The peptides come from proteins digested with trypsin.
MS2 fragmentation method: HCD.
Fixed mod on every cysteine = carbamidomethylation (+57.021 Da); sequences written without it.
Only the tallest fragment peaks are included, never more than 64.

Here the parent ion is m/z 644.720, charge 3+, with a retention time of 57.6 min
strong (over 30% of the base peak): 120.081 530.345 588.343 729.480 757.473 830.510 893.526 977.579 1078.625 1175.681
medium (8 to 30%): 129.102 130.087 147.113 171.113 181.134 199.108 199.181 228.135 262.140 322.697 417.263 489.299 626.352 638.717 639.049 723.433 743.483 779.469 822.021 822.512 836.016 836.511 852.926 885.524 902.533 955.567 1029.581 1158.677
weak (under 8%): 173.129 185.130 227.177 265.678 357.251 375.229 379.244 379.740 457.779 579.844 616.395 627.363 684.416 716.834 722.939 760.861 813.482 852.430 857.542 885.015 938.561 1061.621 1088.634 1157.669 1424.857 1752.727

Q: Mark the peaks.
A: 147.113 y1; 262.140 y2; 375.229 y3; 743.483 y6; 830.510 y7; 977.579 y8; 489.299 y8 2+; 1078.625 y9; 1175.681 y10; 588.343 y10 2+; 417.263 b3; 530.345 b4; 265.678 b4 2+; 322.697 b5 2+; 757.473 b6; 379.244 b6 2+; 955.567 b8; 779.469 b13 2+; 836.016 b14 2+; 893.526 b15 2+; 129.102 y1-H2O; 130.087 y1-NH3; 813.482 y7-NH3; 1157.669 y10-H2O; 627.363 b5-NH3; 836.511 b7-H2O; 938.561 b8-NH3; 885.015 b15-NH3 2+; 729.480 a6; 638.717 p-H2O 3+; 639.049 p-NH3 3+; 171.113 internal PT-CO; 199.108 internal PT; 199.181 internal IL-CO; 227.177 internal IL; 228.135 internal LN; 120.081 imm. F; 885.524 b15-NH3 2+ 13C; 1158.677 y10-H2O 13C

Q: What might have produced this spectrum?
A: RFILNLPTFSVRIIDK
Probability: 99%

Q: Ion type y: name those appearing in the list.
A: y1, y2, y3, y6, y7, y8, y9 and y10.

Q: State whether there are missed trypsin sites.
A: 2, namely after R1 and R12.

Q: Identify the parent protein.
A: Proteasome subunit beta type-2 (PSMB2, P49721), residues 170 to 185.